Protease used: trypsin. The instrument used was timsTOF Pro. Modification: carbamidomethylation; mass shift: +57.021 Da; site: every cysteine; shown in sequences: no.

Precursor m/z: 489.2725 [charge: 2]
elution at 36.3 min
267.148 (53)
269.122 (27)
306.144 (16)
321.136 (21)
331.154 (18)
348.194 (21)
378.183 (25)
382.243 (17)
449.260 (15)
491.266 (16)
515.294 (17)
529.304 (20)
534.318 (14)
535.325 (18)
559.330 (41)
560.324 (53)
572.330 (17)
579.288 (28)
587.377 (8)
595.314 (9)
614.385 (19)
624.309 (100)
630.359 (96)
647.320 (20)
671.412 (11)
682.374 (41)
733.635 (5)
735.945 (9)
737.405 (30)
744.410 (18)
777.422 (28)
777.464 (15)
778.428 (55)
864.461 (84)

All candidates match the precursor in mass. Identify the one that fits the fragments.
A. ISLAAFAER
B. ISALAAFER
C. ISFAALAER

C, ISFAALAER. Looking at matched b and y ions, we get 2 for A, 2 for B and 5 for C.

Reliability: 98%
Labelled peaks: 559.330 -> y5 | 630.359 -> y6 | 777.422 -> y7 | 864.461 -> y8 | 348.194 -> b3 | 306.144 -> internal-SFA